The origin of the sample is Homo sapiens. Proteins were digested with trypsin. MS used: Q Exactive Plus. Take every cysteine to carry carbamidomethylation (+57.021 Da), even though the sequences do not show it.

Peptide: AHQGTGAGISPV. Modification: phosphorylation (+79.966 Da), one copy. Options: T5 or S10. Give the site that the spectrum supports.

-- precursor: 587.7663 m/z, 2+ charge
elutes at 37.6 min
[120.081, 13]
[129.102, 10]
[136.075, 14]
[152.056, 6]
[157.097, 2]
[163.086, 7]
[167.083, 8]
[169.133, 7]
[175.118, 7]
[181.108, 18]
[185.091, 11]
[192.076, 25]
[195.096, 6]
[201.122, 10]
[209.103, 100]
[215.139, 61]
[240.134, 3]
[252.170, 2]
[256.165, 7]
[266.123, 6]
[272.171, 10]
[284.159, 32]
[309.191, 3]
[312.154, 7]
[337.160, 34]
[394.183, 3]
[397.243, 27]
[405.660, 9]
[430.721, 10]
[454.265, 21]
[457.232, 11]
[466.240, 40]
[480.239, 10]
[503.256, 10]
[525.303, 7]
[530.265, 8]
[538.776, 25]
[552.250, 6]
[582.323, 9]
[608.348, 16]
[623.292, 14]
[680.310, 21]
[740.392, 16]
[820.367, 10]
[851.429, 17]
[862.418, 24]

The site is S10: AHQGTGAGIS(ph)PV. The site that agrees with b7 at 623.292 and b8 at 680.310 is S10 and not T5.

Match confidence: almost certain, 99%
Marked peaks:
y2: 215.139
b2: 209.103
b3: 337.160
b4: 394.183
b6: 552.250
b7: 623.292
b8: 680.310
y3-H3PO4: 284.159
y4-H3PO4: 397.243
y5-H3PO4: 454.265
y6-H3PO4: 525.303
y7-H3PO4: 582.323
y9-H3PO4: 740.392
y9-H2O: 820.367
y11-H3PO4(2+): 503.256
b10-H3PO4: 862.418
b11-H3PO4(2+): 480.239
a2: 181.108
parent-H3PO4(2+): 538.776
internal-HQ: 266.123